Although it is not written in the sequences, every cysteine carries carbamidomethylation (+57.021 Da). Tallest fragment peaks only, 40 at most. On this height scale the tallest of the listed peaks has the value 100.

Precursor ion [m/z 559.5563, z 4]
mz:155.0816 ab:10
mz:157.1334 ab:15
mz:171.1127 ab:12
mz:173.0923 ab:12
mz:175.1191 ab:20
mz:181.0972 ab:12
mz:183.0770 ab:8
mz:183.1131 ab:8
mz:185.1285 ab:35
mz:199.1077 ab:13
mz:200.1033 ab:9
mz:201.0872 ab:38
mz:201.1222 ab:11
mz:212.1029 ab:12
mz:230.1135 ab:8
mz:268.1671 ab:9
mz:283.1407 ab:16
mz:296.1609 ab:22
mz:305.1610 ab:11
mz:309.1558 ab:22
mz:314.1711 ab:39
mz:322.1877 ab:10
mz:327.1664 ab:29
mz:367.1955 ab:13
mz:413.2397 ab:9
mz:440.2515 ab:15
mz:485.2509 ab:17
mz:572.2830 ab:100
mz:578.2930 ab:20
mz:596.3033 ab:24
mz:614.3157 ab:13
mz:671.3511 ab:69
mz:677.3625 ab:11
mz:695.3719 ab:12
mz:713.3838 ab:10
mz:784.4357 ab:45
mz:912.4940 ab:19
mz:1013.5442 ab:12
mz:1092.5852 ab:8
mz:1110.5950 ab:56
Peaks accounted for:
ion	m/z
y1 +R	175.1191
y2 +F	322.1877
y3 +Y	485.2509
y4 +S	572.2830
y5 +V	671.3511
y6 +L	784.4357
y7 +Q	912.4940
y8 +T	1013.5442
y9 +P	1110.5950
b2 +EA	201.0872
b3 +L	314.1711
b6 +AQT	614.3157
b7 +V	713.3838
y2-NH3	305.1610
y9-H2O	1092.5852
b2-H2O	183.0770
b3-H2O	296.1609
b4-H2O	367.1955
b6-H2O	596.3033
b7-H2O	695.3719
a2	173.0923
AL-CO internal	157.1334
PT-CO internal	171.1127
PT-H2O internal	181.0972
TV-H2O internal	183.1131
AL internal	185.1285
PT internal	199.1077
AQ internal	200.1033
TV internal	201.1222
QT-H2O internal	212.1029
QT internal	230.1135
PTQ-H2O internal	309.1558
PTQ internal	327.1664
VLAE internal	413.2397
PTQL internal	440.2515
Interpretation: EALAQTVLAEVPTQLVSYFR
Chance of being right: 99%
PTMs: none | Calculated mass: 2234.1947 Da | Mass error: +0.6 ppm | Share of listed intensity explained: 92% | Cleavages seen: 13 of 19 | Neutral mass: 2234.196 Da | Order taken from the database: E1-A2, A4-T6, L8-V11

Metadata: This sample is of Homo sapiens origin. Conditions of this sample: material: cell line; strain: OVCAR5. The protein sample was treated with trypsin for digestion. Note that fragmentation was by HCD.